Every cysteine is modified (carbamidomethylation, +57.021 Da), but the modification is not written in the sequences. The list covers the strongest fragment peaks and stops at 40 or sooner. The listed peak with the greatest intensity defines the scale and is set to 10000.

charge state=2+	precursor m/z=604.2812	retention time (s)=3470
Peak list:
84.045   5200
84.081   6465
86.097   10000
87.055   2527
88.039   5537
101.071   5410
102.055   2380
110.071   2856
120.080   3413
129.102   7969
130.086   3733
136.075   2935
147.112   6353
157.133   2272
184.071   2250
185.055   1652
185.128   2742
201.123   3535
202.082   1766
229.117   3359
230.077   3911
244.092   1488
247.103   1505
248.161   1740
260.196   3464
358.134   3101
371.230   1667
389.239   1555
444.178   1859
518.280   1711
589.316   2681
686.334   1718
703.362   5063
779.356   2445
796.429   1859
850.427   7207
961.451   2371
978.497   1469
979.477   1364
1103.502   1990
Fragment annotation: 147.112 -> y1 +K, 260.196 -> y2 +L, 389.239 -> y3 +E, 518.280 -> y4 +E, 589.316 -> y5 +A, 703.362 -> y6 +N, 850.427 -> y7 +F, 230.077 -> b2 +ND, 358.134 -> b3 +Q, 129.102 -> y1-H2O, 130.086 -> y1-NH3, 371.230 -> y3-H2O, 686.334 -> y6-NH3, 961.451 -> y8-NH3, 87.055 -> a1, 202.082 -> a2, 244.092 -> int DQ, 84.045 -> imm(E-H2O), 84.081 -> imm(K-NH3), 86.097 -> imm(L/I), 88.039 -> imm(D), 101.071 -> imm(Q), 102.055 -> imm(E), 120.080 -> imm(F)
Top candidate: NDQFNAEELK (99%)
Mods: none
Monoisotopic mass: 1206.5517 Da
Intensity explained: 73%
Bond coverage: 8 of 9
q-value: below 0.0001
Measured neutral mass: 1206.548 Da
Order not shown by the fragments: N1-D2

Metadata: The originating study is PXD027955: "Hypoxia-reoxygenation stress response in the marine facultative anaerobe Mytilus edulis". Sample: Mytilus edulis. Sample details: material: digestive gland mitochondria; extract: phosphoprotein enrichment; treatment: hypoxia-reoxygenation (10 min anoxia, 15 min reoxygenation). Proteolysis: trypsin. Spectra were acquired on Q Exactive.